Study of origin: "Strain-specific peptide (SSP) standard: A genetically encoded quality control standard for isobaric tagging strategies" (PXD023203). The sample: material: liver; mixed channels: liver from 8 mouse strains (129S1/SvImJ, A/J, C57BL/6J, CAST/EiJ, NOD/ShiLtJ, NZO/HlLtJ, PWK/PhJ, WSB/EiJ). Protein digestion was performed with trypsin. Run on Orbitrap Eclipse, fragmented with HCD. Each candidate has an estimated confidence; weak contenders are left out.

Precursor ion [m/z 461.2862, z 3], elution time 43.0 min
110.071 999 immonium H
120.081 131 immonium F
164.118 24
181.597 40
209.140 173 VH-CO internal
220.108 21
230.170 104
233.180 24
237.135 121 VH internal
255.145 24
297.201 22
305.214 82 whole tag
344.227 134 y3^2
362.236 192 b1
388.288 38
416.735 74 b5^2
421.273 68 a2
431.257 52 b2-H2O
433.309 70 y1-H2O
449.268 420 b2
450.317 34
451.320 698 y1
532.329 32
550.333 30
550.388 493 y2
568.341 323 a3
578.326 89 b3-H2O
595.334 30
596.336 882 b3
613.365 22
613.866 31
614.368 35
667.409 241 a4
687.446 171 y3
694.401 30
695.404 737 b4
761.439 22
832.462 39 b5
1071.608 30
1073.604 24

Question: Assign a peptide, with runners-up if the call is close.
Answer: (+304.21)-GSFVHVK(+304.21)
Match probability: 0.99